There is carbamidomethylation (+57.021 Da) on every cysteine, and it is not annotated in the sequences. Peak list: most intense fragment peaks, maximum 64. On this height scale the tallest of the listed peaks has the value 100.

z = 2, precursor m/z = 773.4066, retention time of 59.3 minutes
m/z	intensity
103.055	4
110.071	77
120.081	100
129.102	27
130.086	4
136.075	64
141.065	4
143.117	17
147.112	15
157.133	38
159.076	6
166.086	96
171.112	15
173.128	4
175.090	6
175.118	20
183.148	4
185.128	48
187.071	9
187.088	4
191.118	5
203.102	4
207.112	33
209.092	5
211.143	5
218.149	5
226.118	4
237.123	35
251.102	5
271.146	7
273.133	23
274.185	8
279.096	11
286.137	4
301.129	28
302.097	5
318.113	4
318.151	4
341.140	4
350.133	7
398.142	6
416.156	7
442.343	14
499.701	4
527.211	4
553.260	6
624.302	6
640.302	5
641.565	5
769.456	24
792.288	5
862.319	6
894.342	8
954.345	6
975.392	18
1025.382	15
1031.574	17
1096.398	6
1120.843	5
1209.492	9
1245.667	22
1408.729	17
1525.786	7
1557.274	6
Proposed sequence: HYDVYVPLVGEVR
Chance of being right: 99%
Elemental formula: C72H108N18O20 | Monoisotopic mass: 1544.7987 Da | Error: -0.1 ppm | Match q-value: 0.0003 | From protein: Oligopeptidase F (HMPREF9195_00828, A0AA87NN43) | Location: 310-322 | Measured neutral mass: 1544.799 Da
Peak assignments:
175.118 y1
274.185 y2
769.456 y7
1031.574 y9
1245.667 y11
1408.729 y12
301.129 b2
416.156 b3
398.142 b3-H2O
273.133 a2
286.137 int(VGE)
110.071 Imm-H
136.075 Imm-Y

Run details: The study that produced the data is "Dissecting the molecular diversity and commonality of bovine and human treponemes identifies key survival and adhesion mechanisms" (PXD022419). Sample conditions: material: cell pellet. For digestion, trypsin was used. The instrument was Q Exactive.